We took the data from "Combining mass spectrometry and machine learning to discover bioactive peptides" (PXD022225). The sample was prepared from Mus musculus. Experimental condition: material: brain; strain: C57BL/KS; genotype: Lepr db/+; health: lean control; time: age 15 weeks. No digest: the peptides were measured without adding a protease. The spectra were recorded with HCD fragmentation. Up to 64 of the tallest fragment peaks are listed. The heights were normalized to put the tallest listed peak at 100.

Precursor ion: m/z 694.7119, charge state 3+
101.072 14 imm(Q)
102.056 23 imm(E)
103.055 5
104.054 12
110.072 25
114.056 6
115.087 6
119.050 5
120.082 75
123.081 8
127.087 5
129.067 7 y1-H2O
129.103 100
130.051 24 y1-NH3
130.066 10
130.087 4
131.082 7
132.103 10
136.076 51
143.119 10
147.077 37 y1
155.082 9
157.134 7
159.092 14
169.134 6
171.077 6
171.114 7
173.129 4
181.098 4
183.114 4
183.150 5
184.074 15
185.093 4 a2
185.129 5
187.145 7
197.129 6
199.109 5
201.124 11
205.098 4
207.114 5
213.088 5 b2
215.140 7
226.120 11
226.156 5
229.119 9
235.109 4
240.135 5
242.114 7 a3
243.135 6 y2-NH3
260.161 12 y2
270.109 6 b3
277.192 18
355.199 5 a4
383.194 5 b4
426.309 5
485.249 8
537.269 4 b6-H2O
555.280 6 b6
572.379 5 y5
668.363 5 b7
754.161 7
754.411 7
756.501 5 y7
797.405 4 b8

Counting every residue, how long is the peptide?
Number of residues: 20.

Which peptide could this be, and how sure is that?
PDGLTALEATDNQAIKALLQ
Estimated confidence: almost certain

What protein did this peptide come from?
Myotrophin (Mtpn, P62774), residues 99 to 118.

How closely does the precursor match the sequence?
The mass error is +6.4 ppm, as the calculated m/z is 694.7074.

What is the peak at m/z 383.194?
m/z 383.194 is identified as b4, representing the first 4 residues (PDGL), charge 1+.

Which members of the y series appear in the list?
y1, y2, y5 and y7.